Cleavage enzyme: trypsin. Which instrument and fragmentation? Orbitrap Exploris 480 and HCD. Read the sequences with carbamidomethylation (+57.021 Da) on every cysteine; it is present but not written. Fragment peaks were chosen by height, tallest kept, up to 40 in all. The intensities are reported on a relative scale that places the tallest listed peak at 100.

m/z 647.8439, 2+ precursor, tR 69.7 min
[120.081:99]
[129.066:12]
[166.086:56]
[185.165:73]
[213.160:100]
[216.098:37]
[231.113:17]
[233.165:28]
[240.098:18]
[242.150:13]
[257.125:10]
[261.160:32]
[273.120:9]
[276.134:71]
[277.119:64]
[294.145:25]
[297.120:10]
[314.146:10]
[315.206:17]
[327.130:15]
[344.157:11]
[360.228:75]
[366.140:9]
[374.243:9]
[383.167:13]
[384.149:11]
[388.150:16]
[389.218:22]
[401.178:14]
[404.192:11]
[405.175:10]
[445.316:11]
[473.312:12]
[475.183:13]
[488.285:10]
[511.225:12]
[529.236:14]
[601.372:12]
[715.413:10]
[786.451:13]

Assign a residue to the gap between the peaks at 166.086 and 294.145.
Delta = 128.059; match: glutamine (Q) (residue mass 128.059).

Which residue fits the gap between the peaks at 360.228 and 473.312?
The interval measures 113.084 and matches leucine or isoleucine (L/I), residue mass 113.084.

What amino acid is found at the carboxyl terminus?
Phenylalanine, F.

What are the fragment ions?
120.08,imm(F)
129.07,int(GA)
166.09,y1
185.17,a2
213.16,b2
216.10,int(SQ)
233.17,int(LF-CO)
242.15,int(LQ)
257.13,int(QQ)
261.16,int(LF)
273.12,int(GGAS)
276.13,y2-H2O
277.12,y2-NH3
294.15,y2
314.15,int(QGGA)
344.16,int(SQQ)
360.23,b3
374.24,int(LFL)
389.22,int(FLQ)
404.19,y3-H2O
405.18,y3-NH3
445.32,a4
473.31,b4
601.37,b5
715.41,b7
786.45,b8

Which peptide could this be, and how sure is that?
VLFLQGGASQQF
Conf.: very high, 99%

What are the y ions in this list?
y1 and y2.

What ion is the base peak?
The peak at m/z 213.160 is assigned to b2, which represents the first 2 residues (VL), charge 1+.